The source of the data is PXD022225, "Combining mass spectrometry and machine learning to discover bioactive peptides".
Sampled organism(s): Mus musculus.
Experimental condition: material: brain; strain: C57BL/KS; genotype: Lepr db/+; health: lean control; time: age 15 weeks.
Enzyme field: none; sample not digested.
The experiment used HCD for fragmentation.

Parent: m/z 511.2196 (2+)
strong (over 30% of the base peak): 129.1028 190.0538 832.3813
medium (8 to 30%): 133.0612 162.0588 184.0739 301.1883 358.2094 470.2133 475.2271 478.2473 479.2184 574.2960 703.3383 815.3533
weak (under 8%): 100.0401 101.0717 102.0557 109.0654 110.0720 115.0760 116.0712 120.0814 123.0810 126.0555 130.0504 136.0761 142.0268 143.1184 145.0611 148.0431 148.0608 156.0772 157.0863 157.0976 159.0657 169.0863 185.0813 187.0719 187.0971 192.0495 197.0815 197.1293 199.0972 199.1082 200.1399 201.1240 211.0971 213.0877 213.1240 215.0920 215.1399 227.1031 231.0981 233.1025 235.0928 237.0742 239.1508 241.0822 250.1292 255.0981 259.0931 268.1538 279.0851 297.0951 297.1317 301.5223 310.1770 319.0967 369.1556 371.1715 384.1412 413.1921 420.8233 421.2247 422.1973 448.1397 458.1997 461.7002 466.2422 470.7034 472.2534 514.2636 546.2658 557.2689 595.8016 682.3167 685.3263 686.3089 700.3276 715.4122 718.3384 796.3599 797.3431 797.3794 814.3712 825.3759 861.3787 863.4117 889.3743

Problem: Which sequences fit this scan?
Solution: (ac)-M(ox)EEVRGEN
Match confidence: secure
Could also be: nothing close

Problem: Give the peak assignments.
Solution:
mz,ion
133.06,y1
475.23,y4
574.30,y5
703.34,y6
832.38,y7
190.05,b1
319.10,b2
448.14,b3
889.37,b7
458.20,y4-NH3
557.27,y5-NH3
685.33,y6-H2O
686.31,y6-NH3
814.37,y7-H2O
815.35,y7-NH3
255.10,b2-CH4SO
384.14,b3-CH4SO
825.38,b7-CH4SO
162.06,a1
861.38,a7
479.22,prec-CH4SO++
187.07,int GE
231.10,int EE-CO
241.08,int EE-H2O
259.09,int EE
514.26,int EEVR
102.06,imm E